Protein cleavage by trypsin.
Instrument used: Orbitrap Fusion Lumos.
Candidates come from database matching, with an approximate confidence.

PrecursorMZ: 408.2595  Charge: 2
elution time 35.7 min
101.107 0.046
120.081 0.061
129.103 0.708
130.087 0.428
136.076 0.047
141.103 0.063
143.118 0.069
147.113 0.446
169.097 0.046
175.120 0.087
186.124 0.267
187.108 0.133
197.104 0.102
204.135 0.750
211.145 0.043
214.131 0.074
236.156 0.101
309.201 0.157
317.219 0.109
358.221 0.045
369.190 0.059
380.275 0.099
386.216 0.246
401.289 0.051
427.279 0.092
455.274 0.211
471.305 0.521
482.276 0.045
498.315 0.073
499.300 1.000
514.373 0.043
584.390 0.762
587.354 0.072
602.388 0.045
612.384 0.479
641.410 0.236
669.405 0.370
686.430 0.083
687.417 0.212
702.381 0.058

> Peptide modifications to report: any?
None to report.

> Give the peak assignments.
mz,ion
147.113,y1
204.135,y2
317.219,y3
602.388,y6
214.131,b2
386.216,b4
499.300,b5
612.384,b6
669.405,b7
129.103,y1-H2O
130.087,y1-NH3
186.124,y2-H2O
187.108,y2-NH3
197.104,b2-NH3
369.190,b4-NH3
482.276,b5-NH3
358.221,a4
471.305,a5
584.390,a6
641.410,a7
101.107,imm K

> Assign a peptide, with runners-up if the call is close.
GRATLLGK (99%)